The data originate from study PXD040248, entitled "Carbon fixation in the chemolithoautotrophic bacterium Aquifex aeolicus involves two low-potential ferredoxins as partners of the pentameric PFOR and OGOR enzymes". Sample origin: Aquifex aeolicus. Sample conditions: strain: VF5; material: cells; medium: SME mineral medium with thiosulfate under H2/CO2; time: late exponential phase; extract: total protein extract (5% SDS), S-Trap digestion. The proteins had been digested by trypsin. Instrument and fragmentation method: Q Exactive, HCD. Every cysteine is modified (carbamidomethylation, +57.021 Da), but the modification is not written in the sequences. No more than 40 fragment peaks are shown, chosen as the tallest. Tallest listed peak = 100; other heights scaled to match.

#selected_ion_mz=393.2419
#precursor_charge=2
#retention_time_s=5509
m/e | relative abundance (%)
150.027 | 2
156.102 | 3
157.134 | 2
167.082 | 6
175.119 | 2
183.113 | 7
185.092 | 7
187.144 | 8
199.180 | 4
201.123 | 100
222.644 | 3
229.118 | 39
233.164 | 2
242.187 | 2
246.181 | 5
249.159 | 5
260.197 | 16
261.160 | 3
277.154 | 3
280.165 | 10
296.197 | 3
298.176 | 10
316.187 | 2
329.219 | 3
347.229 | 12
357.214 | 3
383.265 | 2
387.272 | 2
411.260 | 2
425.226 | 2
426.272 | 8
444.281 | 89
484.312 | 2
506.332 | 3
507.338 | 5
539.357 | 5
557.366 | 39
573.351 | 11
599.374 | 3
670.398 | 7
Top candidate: DLIPSLK
Assignment confidence: 99%
PTMs: none
Formula: C36H64N8O11
Precursor mass error: -0.3 ppm
Backbone bonds with an ion: 4 of 6
Organism: Aquifex aeolicus
Observed mass: 784.469 Da
Order taken from the database: D1-L2, L6-K7
Annotation: 167.082 = int. PS-H2O | 185.092 = int. PS | 201.123 = a_2 | 222.644 = y_4++ | 229.118 = b_2 | 242.187 = y_2-H2O | 260.197 = y_2 | 280.165 = int. IPS-H2O | 298.176 = int. IPS | 329.219 = y_3-H2O | 347.229 = y_3 | 411.260 = int. LIPS | 426.272 = y_4-H2O | 444.281 = y_4 | 539.357 = y_5-H2O | 557.366 = y_5